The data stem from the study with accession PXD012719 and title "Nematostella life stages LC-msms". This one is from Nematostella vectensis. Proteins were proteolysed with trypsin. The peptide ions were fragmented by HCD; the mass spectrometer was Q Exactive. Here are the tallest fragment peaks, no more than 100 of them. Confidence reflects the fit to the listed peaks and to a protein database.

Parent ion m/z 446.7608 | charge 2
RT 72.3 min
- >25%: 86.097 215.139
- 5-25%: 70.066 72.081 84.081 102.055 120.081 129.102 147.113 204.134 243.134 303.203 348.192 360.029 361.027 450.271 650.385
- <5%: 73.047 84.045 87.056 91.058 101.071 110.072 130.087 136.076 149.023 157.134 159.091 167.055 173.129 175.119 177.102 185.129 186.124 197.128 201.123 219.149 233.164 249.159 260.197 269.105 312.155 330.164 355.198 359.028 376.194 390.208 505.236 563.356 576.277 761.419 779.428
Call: LESLFVGK
ID confidence: high, 99%
Elemental formula: C42H69N9O12; Theoretical neutral mass: 891.5066 Da; Share of listed intensity explained: 78%; Backbone bonds with an ion: 7 of 7; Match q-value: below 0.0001; From protein: Protein phosphatase 1 regulatory subunit 7 (NEMVEDRAFT_v1g181969, A7RU20); Organism: Nematostella vectensis; Observed mass: 891.507 Da; Order not shown by the fragments: none
Annotated peaks: 72.081 [imm(V)], 84.045 [imm(E-H2O)], 84.081 [imm(K-NH3)], 86.097 [imm(L/I)], 102.055 [imm(E)], 120.081 [imm(F)], 129.102 [y1-H2O], 130.087 [y1-NH3], 147.113 [y1], 173.129 [SL-CO internal], 186.124 [y2-H2O], 201.123 [SL internal], 204.134 [y2], 215.139 [a2], 243.134 [b2], 303.203 [y3], 312.155 [b3-H2O], 330.164 [b3], 348.192 [SLF internal], 450.271 [y4], 563.356 [y5], 650.385 [y6], 761.419 [y7-H2O], 779.428 [y7]